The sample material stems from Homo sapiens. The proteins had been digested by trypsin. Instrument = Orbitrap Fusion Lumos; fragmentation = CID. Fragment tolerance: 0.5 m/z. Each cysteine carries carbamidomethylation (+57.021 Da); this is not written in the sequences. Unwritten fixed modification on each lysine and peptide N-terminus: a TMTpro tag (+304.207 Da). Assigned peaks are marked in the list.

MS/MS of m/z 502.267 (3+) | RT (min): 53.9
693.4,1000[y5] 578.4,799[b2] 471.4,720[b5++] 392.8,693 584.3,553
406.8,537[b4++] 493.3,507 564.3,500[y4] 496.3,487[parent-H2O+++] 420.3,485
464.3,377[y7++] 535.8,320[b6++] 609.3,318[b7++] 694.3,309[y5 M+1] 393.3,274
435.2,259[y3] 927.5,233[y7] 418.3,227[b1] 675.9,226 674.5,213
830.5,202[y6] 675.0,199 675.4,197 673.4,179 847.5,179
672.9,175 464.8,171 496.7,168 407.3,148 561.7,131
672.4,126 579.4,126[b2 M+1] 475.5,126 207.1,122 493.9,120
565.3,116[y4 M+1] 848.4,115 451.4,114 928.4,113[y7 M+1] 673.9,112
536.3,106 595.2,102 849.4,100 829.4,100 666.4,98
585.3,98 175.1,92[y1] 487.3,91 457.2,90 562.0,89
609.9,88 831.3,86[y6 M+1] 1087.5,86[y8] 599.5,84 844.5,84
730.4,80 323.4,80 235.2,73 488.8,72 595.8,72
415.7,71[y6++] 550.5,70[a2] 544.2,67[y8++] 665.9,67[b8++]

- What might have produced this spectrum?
  LCPHEEFLR (prob. 0.99)

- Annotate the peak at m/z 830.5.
  The peak at m/z 830.5 is y6: the last 6 residues (HEEFLR), charge 1+.